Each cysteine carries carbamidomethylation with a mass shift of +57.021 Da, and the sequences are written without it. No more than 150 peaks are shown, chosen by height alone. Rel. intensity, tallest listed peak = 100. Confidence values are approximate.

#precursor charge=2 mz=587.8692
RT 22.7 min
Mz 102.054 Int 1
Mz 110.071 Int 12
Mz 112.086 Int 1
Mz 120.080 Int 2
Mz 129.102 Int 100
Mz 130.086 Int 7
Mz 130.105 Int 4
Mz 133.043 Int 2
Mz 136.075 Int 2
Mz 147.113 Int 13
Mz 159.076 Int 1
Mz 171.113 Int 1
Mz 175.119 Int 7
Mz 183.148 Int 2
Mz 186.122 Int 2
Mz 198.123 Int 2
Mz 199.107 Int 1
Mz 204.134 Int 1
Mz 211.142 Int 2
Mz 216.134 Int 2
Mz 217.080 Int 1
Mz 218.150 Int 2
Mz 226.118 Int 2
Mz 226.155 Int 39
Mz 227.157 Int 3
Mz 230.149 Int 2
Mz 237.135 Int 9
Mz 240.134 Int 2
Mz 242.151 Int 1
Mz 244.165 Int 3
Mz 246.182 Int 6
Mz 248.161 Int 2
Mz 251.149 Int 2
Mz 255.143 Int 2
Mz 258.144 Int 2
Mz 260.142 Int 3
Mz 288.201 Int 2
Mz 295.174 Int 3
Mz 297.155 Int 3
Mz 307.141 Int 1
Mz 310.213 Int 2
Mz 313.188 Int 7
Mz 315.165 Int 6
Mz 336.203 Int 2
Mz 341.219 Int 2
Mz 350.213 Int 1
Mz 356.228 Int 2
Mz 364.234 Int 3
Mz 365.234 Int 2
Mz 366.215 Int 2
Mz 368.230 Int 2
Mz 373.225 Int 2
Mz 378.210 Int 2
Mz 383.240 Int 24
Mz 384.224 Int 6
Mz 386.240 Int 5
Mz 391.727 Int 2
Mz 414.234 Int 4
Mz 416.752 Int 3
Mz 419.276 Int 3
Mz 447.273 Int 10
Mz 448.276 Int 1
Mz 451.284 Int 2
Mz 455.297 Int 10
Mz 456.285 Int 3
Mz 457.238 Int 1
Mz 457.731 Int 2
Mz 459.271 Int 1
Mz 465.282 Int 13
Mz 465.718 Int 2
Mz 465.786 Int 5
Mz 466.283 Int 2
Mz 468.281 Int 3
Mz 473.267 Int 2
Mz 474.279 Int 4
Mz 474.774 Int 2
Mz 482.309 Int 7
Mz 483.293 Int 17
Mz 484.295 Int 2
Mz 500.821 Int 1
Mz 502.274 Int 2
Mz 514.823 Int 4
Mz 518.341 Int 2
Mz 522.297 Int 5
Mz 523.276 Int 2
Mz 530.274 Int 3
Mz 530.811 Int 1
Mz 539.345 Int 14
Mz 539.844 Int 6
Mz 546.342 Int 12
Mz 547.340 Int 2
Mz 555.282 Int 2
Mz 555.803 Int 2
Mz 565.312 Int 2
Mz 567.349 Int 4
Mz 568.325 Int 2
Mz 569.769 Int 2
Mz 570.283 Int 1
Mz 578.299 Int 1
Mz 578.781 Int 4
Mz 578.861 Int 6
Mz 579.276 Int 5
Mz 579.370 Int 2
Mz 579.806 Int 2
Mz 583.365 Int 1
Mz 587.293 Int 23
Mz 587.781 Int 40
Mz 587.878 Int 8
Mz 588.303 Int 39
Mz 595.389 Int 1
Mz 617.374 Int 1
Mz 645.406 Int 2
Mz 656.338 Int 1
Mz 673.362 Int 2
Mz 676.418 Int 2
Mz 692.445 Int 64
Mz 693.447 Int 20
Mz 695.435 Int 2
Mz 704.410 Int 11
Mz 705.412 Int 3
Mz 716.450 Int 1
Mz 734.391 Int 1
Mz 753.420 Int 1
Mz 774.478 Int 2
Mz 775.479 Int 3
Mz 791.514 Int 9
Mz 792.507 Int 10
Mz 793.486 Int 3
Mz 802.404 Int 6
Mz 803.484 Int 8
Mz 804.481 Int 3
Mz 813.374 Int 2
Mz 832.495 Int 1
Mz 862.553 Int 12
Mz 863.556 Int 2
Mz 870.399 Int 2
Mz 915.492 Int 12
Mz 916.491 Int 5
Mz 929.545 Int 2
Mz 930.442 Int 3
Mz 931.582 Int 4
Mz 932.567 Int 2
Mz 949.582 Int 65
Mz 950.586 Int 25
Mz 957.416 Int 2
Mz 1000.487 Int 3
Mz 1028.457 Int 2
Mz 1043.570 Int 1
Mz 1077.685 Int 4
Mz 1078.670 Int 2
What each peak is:
  147.11 y1
  246.18 y2
  383.24 y3
  482.31 y4
  595.39 y5
  692.45 y6
  791.51 y7
  862.55 y8
  949.58 y9
  1077.69 y10
  539.35 y10++
  226.16 b2
  313.19 b3
  384.22 b4
  483.29 b5
  242.15 b5++
  465.28 b9++
  129.10 y1-H2O
  130.09 y1-NH3
  295.17 b3-H2O
  366.22 b4-H2O
  775.48 b8-NH3
  356.23 a4
  455.30 a5
  578.86 prec-H2O++
  159.08 int. SA
  171.11 int. AV
  183.15 int. PL-CO
  198.12 int. KS-H2O
  211.14 int. PL
  216.13 int. KS
  237.14 int. VH
  240.13 int. SAV-H2O
  258.14 int. SAV
  310.21 int. VPL
  336.20 int. VHV
  386.24 int. KSAV
  447.27 int. PLVH
  546.34 int. PLVHV
  110.07 imm. H
  130.11 y1-H2O 13C
  227.16 b2 13C
  448.28 int. PLVH 13C
  465.79 b9++ 13C
  466.28 b9++ 13C2
  484.30 b5 13C
  539.84 y10++ 13C
  693.45 y6 13C
  863.56 y8 13C
  950.59 y9 13C
Sequence: PKSAVPLVHVK (99%)
Formula: C55H95N15O13; Theoretical neutral mass: 1173.7234 Da; Mass error: +0.4 ppm; Intensity explained: 61%; Measured neutral mass: 1173.724 Da

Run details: Sample details: run type: standard. Peptide fragmentation: HCD. No biological sample was used; the peptides were synthesised.